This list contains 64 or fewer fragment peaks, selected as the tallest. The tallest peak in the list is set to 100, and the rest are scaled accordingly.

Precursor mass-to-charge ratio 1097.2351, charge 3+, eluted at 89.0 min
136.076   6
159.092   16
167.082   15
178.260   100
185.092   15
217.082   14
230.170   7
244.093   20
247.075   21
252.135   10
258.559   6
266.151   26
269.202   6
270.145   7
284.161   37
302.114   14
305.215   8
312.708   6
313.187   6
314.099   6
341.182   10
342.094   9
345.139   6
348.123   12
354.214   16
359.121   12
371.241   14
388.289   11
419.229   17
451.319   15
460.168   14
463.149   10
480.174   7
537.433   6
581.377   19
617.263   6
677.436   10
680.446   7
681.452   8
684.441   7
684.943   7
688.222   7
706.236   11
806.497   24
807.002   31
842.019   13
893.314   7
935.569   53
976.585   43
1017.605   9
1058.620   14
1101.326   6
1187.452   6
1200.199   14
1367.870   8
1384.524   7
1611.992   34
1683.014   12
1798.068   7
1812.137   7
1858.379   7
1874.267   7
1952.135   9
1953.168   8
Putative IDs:
  MDTDQDWPSVYPTAAPFK[+304.2071]PSAVPLPVR (90%)
Elemental formula: C145[13C]7H230N34[15N]2O43S
Monoisotopic mass: 3288.6814 Da
Precursor error: +0.6 ppm
Backbone bonds with an ion: 12 of 26
Peak labels: 371.241 y3, 581.377 y5, 680.446 y6, 935.569 y9, 1367.870 y10, 684.441 y10²⁺, 1611.992 y12, 806.497 y12²⁺, 842.019 y13²⁺, 976.585 y16²⁺, 247.075 b2, 348.123 b3, 463.149 b4, 706.236 b6, 354.214 y3-NH3, 688.222 b6-H2O, 252.135 int. PTA-H2O, 266.151 int. PSV-H2O, 270.145 int. PTA, 284.161 int. PSV, 341.182 int. PTAA, 345.139 int. TDQ, 359.121 int. DQD, 460.168 int. DTDQ, 677.436 int. PFK[+304.2071], 136.076 imm(Y), 159.092 imm(W), 305.215 tag ion, 684.943 y10²⁺ isotope, 807.002 y12²⁺ isotope

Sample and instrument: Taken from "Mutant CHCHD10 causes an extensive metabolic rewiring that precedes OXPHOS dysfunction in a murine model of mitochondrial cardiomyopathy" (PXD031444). Source organism: Mus musculus. Experimental condition: material: heart. Proteins were subjected to digestion with trypsin. Acquisition details: instrument Orbitrap Fusion Lumos, fragmentation HCD.